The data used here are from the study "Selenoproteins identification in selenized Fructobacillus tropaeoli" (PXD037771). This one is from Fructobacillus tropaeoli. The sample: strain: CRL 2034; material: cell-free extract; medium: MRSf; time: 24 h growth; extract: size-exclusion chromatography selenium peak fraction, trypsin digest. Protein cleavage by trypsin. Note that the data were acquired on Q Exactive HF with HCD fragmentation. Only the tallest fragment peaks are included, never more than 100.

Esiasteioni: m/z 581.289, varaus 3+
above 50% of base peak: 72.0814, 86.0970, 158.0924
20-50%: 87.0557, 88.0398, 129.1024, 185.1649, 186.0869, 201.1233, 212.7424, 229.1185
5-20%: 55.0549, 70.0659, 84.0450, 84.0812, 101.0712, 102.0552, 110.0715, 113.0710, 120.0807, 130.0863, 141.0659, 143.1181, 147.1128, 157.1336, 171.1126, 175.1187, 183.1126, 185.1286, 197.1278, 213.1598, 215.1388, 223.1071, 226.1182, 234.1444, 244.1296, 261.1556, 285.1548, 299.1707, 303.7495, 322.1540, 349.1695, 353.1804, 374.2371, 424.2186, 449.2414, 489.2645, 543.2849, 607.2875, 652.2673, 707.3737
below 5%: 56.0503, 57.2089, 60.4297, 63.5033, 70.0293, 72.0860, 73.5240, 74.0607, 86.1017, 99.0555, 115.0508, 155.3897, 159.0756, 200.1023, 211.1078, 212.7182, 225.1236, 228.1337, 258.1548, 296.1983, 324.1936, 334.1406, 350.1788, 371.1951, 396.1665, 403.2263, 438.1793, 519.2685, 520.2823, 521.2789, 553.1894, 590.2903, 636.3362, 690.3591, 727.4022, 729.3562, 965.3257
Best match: NAVDNGHEVVAFDLNK - 0.99
Share of listed intensity explained: 61%; Bond coverage: 8 of 15; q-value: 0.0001; Protein: 6-phosphogluconate dehydrogenase (FTRO_0030920, A0A3F3H2I4); Protein positions: 18-33; Observed mass: 1740.845 Da; Residues the ladder does not order: N1-A2, D4-V10
Peak annotations: [(86.0970, "imm L/I"), (72.0814, "imm V"), (158.0924, "a2"), (186.0869, "b2"), (129.1024, "y1-H2O"), (201.1233, "int EV-CO"), (88.0398, "imm D"), (87.0557, "a1"), (229.1185, "int EV"), (261.1556, "y2"), (147.1128, "y1"), (120.0807, "imm F"), (84.0812, "imm K-NH3"), (374.2371, "y3"), (110.0715, "imm H"), (143.1181, "int AV-CO"), (171.1126, "int AV"), (130.0863, "y1-NH3"), (84.0450, "imm E-H2O"), (244.1296, "y2-NH3"), (285.1548, "b3"), (489.2645, "y4"), (707.3737, "y6"), (102.0552, "imm E"), (636.3362, "y5"), (334.1406, "int AFD"), (228.1337, "int LN"), (74.0607, "y1 2+"), (211.1078, "int EV-H2O"), (729.3562, "y13 2+")]